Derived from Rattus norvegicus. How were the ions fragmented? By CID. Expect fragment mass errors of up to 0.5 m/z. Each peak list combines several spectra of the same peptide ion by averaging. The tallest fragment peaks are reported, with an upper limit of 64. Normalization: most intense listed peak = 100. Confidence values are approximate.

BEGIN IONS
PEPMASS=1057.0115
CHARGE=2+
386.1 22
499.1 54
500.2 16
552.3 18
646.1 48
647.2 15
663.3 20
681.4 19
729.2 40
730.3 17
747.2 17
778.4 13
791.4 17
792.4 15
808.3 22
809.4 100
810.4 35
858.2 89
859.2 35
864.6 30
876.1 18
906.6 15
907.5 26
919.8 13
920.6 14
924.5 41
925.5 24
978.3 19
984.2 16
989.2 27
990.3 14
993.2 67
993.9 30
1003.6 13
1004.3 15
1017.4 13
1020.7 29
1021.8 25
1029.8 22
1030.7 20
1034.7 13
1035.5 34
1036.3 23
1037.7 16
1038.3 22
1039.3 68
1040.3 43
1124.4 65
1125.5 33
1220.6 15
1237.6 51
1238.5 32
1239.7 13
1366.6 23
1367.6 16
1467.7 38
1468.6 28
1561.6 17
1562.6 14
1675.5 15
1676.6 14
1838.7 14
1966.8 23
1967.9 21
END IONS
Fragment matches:
* 386.1 = b3
* 499.1 = b4
* 500.2 = b4 M+1
* 552.3 = y4
* 646.1 = b5
* 647.2 = b5 M+1
* 663.3 = y5-H2O
* 681.4 = y5
* 729.2 = b6-H2O
* 730.3 = b6-H2O M+1
* 747.2 = b6
* 791.4 = y6-H2O
* 809.4 = y6
* 810.4 = y6 M+1
* 858.2 = b7-H2O
* 859.2 = b7-H2O M+1
* 864.6 = y14(2+)
* 876.1 = b7
* 907.5 = y7-NH3
* 919.8 = b15(2+) or y15-H2O(2+)
* 924.5 = y7
* 925.5 = y7 M+1
* 989.2 = b8
* 990.3 = b8 M+1
* 1124.4 = y9
* 1125.5 = y9 M+1
* 1220.6 = y10-NH3
* 1237.6 = y10
* 1238.5 = y10 M+1
* 1366.6 = y11
* 1367.6 = y11 M+1
* 1467.7 = y12
* 1468.6 = y12 M+1
* 1561.6 = b13
* 1562.6 = b13 M+1
* 1675.5 = b14
* 1676.6 = b14 M+1
* 1838.7 = b15
* 1966.8 = b16
* 1967.9 = b16 M+1
Ranked matches: {"C(+39.99)LELFTELAEDKENYKK": 0.99}
Calculated mass: 2112.0085 Da
From protein: Heat shock protein HSP 90-alpha (Hsp90aa1, P82995)
Residues: 421-437
Stretches of unproven order: C1-E3, A9-E10